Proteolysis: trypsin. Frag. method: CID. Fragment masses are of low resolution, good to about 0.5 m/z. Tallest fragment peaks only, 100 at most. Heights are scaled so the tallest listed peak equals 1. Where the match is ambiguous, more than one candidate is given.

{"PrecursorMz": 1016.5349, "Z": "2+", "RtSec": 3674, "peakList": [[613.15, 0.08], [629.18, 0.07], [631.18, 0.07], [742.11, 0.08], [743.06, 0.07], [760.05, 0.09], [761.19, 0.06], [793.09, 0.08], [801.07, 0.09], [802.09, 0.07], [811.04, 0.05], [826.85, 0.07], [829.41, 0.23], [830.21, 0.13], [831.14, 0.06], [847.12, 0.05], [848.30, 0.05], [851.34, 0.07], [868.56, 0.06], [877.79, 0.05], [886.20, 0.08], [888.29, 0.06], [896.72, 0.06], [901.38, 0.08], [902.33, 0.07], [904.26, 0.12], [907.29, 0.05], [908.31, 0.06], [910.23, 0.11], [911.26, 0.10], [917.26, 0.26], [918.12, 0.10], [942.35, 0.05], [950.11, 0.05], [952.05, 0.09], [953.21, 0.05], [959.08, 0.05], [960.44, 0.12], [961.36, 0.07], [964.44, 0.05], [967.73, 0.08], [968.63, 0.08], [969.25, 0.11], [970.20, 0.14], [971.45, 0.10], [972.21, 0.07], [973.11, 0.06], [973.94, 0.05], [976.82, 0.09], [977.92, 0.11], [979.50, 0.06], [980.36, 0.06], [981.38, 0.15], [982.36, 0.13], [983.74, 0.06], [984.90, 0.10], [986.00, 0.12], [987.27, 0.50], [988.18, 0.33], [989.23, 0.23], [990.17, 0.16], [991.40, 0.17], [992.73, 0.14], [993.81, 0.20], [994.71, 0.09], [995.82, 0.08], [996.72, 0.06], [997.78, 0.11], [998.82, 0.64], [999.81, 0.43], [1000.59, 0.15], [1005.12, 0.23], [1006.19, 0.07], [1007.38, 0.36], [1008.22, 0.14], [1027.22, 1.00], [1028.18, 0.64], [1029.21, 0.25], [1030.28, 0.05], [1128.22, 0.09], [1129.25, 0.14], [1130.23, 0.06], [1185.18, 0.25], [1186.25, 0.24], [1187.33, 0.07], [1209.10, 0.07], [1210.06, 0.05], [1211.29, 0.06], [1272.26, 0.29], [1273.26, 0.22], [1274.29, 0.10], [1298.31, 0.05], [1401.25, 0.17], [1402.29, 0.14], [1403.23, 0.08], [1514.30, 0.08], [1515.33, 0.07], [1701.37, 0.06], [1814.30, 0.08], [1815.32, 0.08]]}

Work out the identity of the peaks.
1027.22 y(9), 1028.18 y(9)+i, 987.27 b(10)-H2O, 1007.38 precursor-H2O(2+), 988.18 b(10)-H2O+i, 1272.26 y(12), 1185.18 y(11), 1186.25 y(11)+i, 1005.12 b(10), 1273.26 y(12)+i, 1401.25 y(13), 1402.29 y(13)+i, 904.26 b(9), 910.23 y(17)(2+), 760.05 b(7), 1128.22 y(10), 801.07 y(7), 742.11 b(7)-H2O, 613.15 b(6)-H2O, 886.20 b(9)-H2O, 1514.30 y(14), 1515.33 y(14)+i, 631.18 b(6), 1006.19 b(10)+i, 1701.37 b(16), 847.12 b(8)

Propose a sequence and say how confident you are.
IVGTFLESGTPEENNLIAK
P(correct): 99%

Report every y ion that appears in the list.
y7, y9, y10, y11, y12, y13, y14 and y17.